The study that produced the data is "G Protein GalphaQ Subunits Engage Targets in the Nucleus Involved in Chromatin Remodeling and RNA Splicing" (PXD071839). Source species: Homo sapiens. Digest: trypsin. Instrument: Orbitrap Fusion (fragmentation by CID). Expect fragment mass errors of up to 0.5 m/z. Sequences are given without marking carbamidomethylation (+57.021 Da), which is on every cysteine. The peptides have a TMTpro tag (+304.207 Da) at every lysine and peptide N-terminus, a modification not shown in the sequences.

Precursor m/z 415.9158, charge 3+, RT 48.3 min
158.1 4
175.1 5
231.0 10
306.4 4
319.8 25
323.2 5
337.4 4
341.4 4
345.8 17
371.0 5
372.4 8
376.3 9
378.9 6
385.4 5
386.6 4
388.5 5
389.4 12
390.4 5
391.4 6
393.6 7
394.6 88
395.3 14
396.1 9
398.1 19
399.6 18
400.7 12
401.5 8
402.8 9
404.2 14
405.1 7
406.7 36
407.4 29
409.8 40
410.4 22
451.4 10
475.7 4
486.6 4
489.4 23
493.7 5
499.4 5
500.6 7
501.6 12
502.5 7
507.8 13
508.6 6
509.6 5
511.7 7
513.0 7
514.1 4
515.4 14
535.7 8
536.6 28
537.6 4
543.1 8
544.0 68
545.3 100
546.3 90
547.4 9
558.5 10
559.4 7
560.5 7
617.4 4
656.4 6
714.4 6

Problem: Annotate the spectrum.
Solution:
* 175.1 = y1
* 489.4 = y5
* 617.4 = y7
* 714.4 = y8
* 451.4 = b7^2
* 507.8 = b8^2
* 536.6 = b9^2
* 515.4 = b2-17
* 409.8 = prec-18^3

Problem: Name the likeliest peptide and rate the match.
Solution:
1. RAPAGGSLGR (0.99)

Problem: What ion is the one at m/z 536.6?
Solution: The signal at m/z 536.6 is annotated b9^2: the first 9 residues (RAPAGGSLG), charge 2+.

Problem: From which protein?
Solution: Large subunit GTPase 1 homolog (LSG1, Q9H089), residues 5 to 14.

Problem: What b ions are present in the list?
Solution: b7, b8 and b9.

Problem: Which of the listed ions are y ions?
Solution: y1, y5, y7 and y8.